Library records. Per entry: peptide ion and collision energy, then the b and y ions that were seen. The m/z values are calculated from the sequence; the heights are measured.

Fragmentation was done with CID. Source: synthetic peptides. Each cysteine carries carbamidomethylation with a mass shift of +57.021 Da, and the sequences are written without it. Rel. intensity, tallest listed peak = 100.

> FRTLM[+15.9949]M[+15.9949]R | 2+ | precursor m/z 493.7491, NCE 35
175.119, 45 "y1" / 291.641, 4 "y4^2" / 304.177, 62 "b2" / 322.154, 26 "y2" / 333.176, 8 "b5^2" / 342.164, 11 "y5^2" / 405.224, 27 "b3" / 406.693, 28 "b6^2" / 420.215, 58 "y6^2" / 469.190, 23 "y3"
518.309, 40 "b4" / 582.274, 19 "y4" / 665.344, 63 "b5" / 683.321, 100 "y5" / 812.379, 54 "b6" / 839.423, 12 "y6"

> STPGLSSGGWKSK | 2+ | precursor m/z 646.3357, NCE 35
189.087, 1 "b2" / 234.145, 1 "y2" / 286.140, 1 "b3" / 343.161, 1 "b4" / 362.240, 1 "y3" / 375.201, 1 "y7^2" / 456.245, 1 "b5" / 475.259, 1 "y9^2" / 503.769, 1 "y10^2" / 543.277, 9 "b6"
548.319, 1 "y4" / 552.296, 100 "y11^2" / 573.283, 1 "b12^2" / 602.820, 1 "y12^2" / 605.341, 1 "y5" / 630.309, 1 "b7" / 662.362, 1 "y6" / 687.331, 1 "b8" / 744.352, 1 "b9" / 749.394, 2 "y7"
836.426, 6 "y8" / 930.432, 1 "b10" / 949.510, 1 "y9" / 1006.532, 1 "y10" / 1058.526, 1 "b11" / 1103.584, 5 "y11" / 1145.559, 1 "b12" / 1204.632, 1 "y12"

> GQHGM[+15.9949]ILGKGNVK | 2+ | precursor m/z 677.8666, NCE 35
246.181, 3 "y2" / 323.146, 12 "b3" / 360.224, 9 "y3" / 377.189, 2 "b7^2" / 380.168, 5 "b4" / 405.700, 1 "b8^2" / 417.246, 34 "y4" / 488.286, 1 "y9^2" / 498.258, 4 "b10^2" / 527.203, 16 "b5"
545.341, 19 "y5" / 555.280, 19 "b11^2" / 585.327, 100 "y11^2" / 602.362, 61 "y6" / 604.814, 81 "b12^2" / 640.287, 25 "b6" / 649.356, 15 "y12^2" / 715.446, 32 "y7" / 753.371, 52 "b7" / 810.393, 12 "b8"
828.530, 27 "y8" / 938.488, 26 "b9" / 975.566, 12 "y9" / 995.509, 6 "b10" / 1032.587, 48 "y10" / 1109.552, 9 "b11" / 1169.646, 10 "y11" / 1208.620, 9 "b12"

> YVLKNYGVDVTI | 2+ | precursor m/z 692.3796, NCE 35
233.150, 32 "y2" / 263.139, 11 "b2" / 332.218, 3 "y3" / 376.223, 6 "b3" / 391.216, 1 "b6^2" / 419.727, 1 "b7^2" / 447.245, 17 "y4" / 469.261, 1 "b8^2" / 504.318, 4 "b4" / 504.772, 4 "y9^2"
526.774, 35 "b9^2" / 546.313, 3 "y5" / 561.314, 10 "y10^2" / 576.308, 38 "b10^2" / 603.335, 9 "y6" / 610.848, 1 "y11^2" / 618.361, 42 "b5" / 626.832, 100 "b11^2" / 766.398, 6 "y7" / 781.424, 20 "b6"
838.446, 8 "b7" / 880.441, 7 "y8" / 937.514, 91 "b8" / 1008.536, 11 "y9" / 1052.541, 32 "b9" / 1121.620, 25 "y10" / 1151.609, 93 "b10" / 1220.688, 1 "y11" / 1252.657, 3 "b11"

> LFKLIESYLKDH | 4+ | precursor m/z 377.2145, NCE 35
133.738, 1 "y3^3" / 136.055, 1 "y2^2" / 156.077, 1 "y1" / 171.432, 1 "y4^3" / 195.131, 1 "b3^2" / 200.103, 1 "y3^2" / 225.787, 1 "y5^3" / 251.673, 1 "b4^2" / 254.798, 1 "y6^3" / 256.645, 1 "y4^2"
261.160, 1 "b2" / 271.104, 1 "y2" / 297.812, 1 "y7^3" / 308.215, 1 "b5^2" / 335.506, 1 "y8^3" / 338.177, 1 "y5^2" / 372.736, 1 "b6^2" / 373.201, 1 "y9^3" / 381.693, 2 "y6^2" / 389.255, 1 "b3"
399.199, 1 "y3" / 412.585, 1 "b10^3" / 415.899, 18 "y10^3" / 416.252, 18 "b7^2" / 446.214, 7 "y7^2" / 450.927, 1 "b11^3" / 464.922, 100 "y11^3" / 497.784, 1 "b8^2" / 502.756, 4 "y8^2" / 512.283, 1 "y4"
554.326, 1 "b9^2" / 559.298, 7 "y9^2" / 615.423, 1 "b5" / 618.374, 1 "b10^2" / 623.346, 1 "y10^2" / 675.346, 1 "y5" / 696.880, 1 "y11^2" / 762.378, 1 "y6" / 831.497, 1 "b7" / 891.421, 1 "y7"
994.561, 1 "b8"

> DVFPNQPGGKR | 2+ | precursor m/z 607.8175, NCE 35
175.119, 7 "y1" / 215.103, 8 "b2" / 257.658, 1 "y5^2" / 303.214, 3 "y2" / 360.235, 1 "y3" / 362.171, 4 "b3" / 378.709, 5 "y7^2" / 417.257, 3 "y4" / 427.236, 100 "y8^2" / 459.224, 3 "b4"
500.770, 86 "y9^2" / 514.310, 43 "y5" / 550.304, 32 "y10^2" / 573.267, 3 "b5" / 642.368, 8 "y6" / 701.325, 5 "b6" / 756.411, 4 "y7" / 798.378, 1 "b7" / 853.464, 65 "y8" / 855.400, 1 "b8"
912.421, 1 "b9" / 1000.532, 3 "y9" / 1040.516, 3 "b10"

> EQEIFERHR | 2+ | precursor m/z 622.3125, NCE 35
175.119, 5 "y1" / 258.108, 3 "b2" / 299.164, 1 "y4^2" / 312.178, 24 "y2" / 372.699, 3 "y5^2" / 387.151, 6 "b3" / 429.241, 51 "y6^2" / 466.727, 1 "b7^2" / 468.279, 42 "y3" / 493.762, 12 "y7^2"
500.235, 2 "b4" / 535.257, 4 "b8^2" / 557.791, 100 "y8^2" / 597.322, 5 "y4" / 647.304, 2 "b5" / 744.390, 7 "y5" / 776.346, 7 "b6" / 857.474, 2 "y6" / 932.447, 18 "b7" / 986.517, 2 "y7"
1069.506, 50 "b8"

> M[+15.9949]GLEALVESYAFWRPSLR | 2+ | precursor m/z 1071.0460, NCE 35
375.235, 1 "y3" / 447.191, 2 "b4" / 472.288, 37 "y4" / 518.228, 7 "b5" / 598.322, 3 "y9^2" / 631.312, 5 "b6" / 641.838, 17 "y10^2" / 730.380, 9 "b7" / 755.894, 8 "y12^2" / 814.468, 8 "y6"
847.954, 100 "y14^2" / 859.423, 9 "b8" / 883.932, 11 "b15^2" / 927.448, 14 "b16^2" / 946.455, 7 "b9" / 961.537, 22 "y7" / 969.018, 11 "y16^2" / 997.528, 32 "y17^2" / 1032.574, 30 "y8" / 1109.518, 10 "b10"
1180.555, 2 "b11" / 1195.637, 10 "y9" / 1282.669, 34 "y10" / 1327.624, 5 "b12" / 1411.712, 7 "y11" / 1510.780, 10 "y12" / 1513.703, 1 "b13" / 1623.864, 3 "y13" / 1669.804, 21 "b14" / 1694.901, 1 "y14"
1766.857, 3 "b15" / 1853.889, 1 "b16" / 1937.028, 2 "y16" / 1966.973, 9 "b17"

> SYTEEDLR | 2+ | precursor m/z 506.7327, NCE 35
175.119, 3 "y1" / 251.103, 31 "b2" / 288.203, 6 "y2" / 331.161, 1 "y5^2" / 352.150, 10 "b3" / 381.685, 15 "y6^2" / 403.230, 6 "y3" / 463.217, 7 "y7^2" / 481.193, 4 "b4" / 532.273, 13 "y4"
610.235, 2 "b5" / 661.315, 21 "y5" / 725.262, 3 "b6" / 762.363, 100 "y6" / 838.346, 4 "b7" / 925.426, 1 "y7"

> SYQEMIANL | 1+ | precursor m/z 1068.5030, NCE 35
379.161, 2 "b3" / 430.266, 2 "y4" / 508.204, 6 "b4" / 561.307, 9 "y5" / 639.244, 36 "b5" / 690.349, 7 "y6" / 752.328, 91 "b6" / 818.408, 9 "y7" / 823.365, 100 "b7" / 937.408, 74 "b8"